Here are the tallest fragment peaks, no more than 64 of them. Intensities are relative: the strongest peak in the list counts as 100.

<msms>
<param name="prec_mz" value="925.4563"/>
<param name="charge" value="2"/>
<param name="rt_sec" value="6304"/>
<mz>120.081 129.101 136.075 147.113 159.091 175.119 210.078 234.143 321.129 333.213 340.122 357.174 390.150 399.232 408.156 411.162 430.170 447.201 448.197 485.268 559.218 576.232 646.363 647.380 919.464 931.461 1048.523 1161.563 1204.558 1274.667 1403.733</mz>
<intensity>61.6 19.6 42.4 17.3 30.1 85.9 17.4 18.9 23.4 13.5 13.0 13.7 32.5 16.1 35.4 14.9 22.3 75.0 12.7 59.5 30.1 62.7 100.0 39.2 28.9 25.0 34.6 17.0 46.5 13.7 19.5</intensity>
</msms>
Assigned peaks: 175.119 -> y1 +R | 646.363 -> y6 | 919.464 -> y9 +ASD | 1048.523 -> y10 +E | 1274.667 -> y12 +IL | 1403.733 -> y13 +E | 447.201 -> b3 +(fo)-RFD | 576.232 -> b4 +E | 931.461 -> b7 +ILE | 1204.558 -> b10 +ASD | 430.170 -> b3-NH3 | 559.218 -> b4-NH3 | 120.081 -> immonium F
ID: (fo)-RFDEILEASDGIMVAR, 40%

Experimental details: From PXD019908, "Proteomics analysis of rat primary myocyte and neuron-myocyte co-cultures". Sample origin: Rattus norvegicus. Recorded for this sample: material: neonatal cardiomyocyte and sympathetic neuron co-culture cells; treatment: co-culture with sympathetic stellate neurons. The protease used was trypsin. The instrument in this experiment was Q Exactive.